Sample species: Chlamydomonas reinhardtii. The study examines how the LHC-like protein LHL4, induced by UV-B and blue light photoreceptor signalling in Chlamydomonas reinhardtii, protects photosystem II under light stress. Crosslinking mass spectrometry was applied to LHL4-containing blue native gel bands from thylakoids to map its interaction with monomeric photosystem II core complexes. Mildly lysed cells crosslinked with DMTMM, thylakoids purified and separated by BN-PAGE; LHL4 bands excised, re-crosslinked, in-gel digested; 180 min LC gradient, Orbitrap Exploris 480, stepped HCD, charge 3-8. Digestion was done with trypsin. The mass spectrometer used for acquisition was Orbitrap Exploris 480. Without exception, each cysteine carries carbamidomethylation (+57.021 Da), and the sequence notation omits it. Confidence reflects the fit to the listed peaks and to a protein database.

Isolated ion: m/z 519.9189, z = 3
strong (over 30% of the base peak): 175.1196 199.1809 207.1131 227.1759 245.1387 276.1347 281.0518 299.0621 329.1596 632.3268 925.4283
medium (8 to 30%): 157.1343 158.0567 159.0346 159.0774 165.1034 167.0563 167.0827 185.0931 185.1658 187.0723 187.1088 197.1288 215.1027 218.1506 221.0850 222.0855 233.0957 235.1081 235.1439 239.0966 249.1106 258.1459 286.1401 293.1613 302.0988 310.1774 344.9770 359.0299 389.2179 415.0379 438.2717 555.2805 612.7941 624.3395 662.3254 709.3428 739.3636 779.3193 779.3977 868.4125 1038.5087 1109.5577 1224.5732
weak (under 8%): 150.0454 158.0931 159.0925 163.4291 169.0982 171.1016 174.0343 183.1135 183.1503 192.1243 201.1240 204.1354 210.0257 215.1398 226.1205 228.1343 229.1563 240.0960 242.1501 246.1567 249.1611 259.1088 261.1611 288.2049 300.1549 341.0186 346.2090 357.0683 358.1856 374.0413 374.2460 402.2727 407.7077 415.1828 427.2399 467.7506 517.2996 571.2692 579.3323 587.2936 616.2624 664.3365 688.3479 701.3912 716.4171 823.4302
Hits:
1. AYVDALGEDADKYK (confidence 0.99)
Modifications: none
Intensity explained: 27%
Cleavages seen: 10 of 13
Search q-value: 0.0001
Protein match: Uncharacterized protein (CHLRE_13g562850v5, A8HR79)
Species: Chlamydomonas reinhardtii
Neutral mass: 1556.735 Da
Stretches of unproven order: A1-Y2, A10-D11, Y13-K14
Fragment assignments: 207.1131: a2+, 235.1081: b2+, 242.1501: int ALG, 286.1401: int VDA, 300.1549: int DAL, 302.0988: int GED, 310.1774: y2+, 415.1828: int LGED, 438.2717: y3+, 555.2805: y10++, 612.7941: y11++, 624.3395: y5+, 662.3254: y12++, 739.3636: y6+, 868.4125: y7+, 925.4283: y8+, 1038.5087: y9+, 1109.5577: y10+, 1224.5732: y11+